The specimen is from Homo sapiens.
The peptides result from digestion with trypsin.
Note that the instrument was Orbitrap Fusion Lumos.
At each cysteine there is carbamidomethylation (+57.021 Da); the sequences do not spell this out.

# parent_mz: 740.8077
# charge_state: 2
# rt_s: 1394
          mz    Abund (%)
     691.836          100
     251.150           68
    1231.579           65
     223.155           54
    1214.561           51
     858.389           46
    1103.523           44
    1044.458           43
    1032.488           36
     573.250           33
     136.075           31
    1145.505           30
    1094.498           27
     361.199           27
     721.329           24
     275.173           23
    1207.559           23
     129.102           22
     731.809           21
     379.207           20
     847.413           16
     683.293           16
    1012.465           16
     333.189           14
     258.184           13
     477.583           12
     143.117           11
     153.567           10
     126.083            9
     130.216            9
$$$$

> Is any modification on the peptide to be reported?
No, there is none to report.

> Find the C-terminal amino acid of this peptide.
R (arginine).

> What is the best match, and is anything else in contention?
1. DGYTGEHCEVSAR (prob. 99%)

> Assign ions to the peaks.
immonium Y at 136.075, y3 at 333.189, y10²⁺ at 573.250, y12²⁺ at 683.293, y6 at 721.329, prec-H2O²⁺ at 731.809, y7 at 858.389, y9 at 1044.458, y10 at 1145.505

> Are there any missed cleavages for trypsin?
Missed cleavages: none.